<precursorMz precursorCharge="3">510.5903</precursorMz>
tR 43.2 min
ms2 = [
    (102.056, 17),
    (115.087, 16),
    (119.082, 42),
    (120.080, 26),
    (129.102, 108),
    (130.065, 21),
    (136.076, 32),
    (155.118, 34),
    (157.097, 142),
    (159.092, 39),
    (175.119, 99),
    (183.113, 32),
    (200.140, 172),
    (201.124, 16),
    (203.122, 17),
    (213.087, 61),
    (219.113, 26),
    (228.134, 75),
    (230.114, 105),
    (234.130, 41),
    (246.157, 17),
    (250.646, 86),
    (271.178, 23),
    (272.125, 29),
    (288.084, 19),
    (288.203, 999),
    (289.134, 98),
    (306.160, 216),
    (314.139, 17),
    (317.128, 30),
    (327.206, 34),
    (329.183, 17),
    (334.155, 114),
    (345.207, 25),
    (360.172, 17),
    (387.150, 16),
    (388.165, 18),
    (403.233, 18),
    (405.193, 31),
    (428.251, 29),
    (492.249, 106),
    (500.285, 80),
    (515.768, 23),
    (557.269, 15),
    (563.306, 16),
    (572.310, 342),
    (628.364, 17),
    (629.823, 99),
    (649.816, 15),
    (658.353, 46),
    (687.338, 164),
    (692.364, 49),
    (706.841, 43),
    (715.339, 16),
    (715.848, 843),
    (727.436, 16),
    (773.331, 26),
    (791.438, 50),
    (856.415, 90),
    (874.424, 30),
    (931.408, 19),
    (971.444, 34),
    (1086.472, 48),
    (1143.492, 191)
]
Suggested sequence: VGDDIRSEGTPDLR (prob. 0.99)
Modified residues: none | Formula: C62H104N20O25 | Calculated mass: 1528.7481 Da | Precursor mass error: +0.6 ppm | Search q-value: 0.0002 | Precursor neutral mass: 1528.749 Da | Stretches of unproven order: S7-E8, G9-T10
Fragment annotation: immonium E 102.056, a(2) 129.102, b(2) 157.097, y(1) 175.119, internal-PD 213.087, y(4)^2 250.646, y(2)-NH3 271.178, b(3) 272.125, internal-GDD 288.084, y(2) 288.203, b(4) 387.150, y(3) 403.233, y(4) 500.285, y(9)^2 515.768, y(10)-H2O^2 563.306, y(10)^2 572.310, y(11)^2 629.823, y(6) 658.353, y(12)^2 687.338, y(13)-H2O^2 706.841, y(13)^2 715.848, y(8)-H2O 856.415, y(8) 874.424

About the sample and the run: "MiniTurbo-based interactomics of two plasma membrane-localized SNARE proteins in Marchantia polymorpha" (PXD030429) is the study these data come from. Derived from Marchantia polymorpha. Protein digestion was performed with trypsin. Run on Q Exactive, fragmented with HCD.